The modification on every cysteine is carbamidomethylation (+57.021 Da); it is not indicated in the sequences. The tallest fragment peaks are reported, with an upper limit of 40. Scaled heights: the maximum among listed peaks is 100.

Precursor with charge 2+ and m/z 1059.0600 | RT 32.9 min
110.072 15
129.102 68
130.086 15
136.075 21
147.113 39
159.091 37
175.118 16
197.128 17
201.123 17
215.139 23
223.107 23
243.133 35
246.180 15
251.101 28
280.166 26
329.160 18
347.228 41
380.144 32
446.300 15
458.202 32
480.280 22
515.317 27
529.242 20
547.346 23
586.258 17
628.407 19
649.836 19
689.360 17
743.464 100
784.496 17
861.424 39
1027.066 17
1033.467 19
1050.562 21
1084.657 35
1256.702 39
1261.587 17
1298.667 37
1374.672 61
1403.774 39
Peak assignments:
- y7, 743.464
- y1-H2O, 129.102
- b13, 1374.672
- y3, 347.228
- y13, 1403.774
- y12, 1256.702
- y1, 147.113
- b8, 861.424
- W immonium, 159.091
- y10, 1084.657
- b4, 458.202
- y5, 547.346
- prec-NH3 2+, 1050.562
- b5, 529.242
- b10, 1033.467
- y6-H2O, 628.407
- b3, 329.160
- internal-PV, 197.128
- b12, 1261.587
- b6, 586.258
- internal-VT, 201.123
- y2, 246.180
- y4, 446.300
- y1-NH3, 130.086
Putative IDs:
1. AAWEAGKFGN(+0.98)EVIPVTVTVK, high, 90%
Modified residues: deamidation on N10
Theoretical neutral mass: 2116.1205 Da
Precursor mass error: -7.1 ppm
Bond coverage: 14 of 19
Protein's organism: Homo sapiens
Observed mass: 2116.105 Da

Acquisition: This one is from Homo sapiens. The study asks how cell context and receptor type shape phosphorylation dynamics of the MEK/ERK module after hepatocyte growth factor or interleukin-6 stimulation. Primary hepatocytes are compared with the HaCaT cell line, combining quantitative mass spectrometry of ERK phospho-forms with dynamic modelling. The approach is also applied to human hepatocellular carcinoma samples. Proteolytic enzyme: trypsin. Fragmentation was carried out by HCD.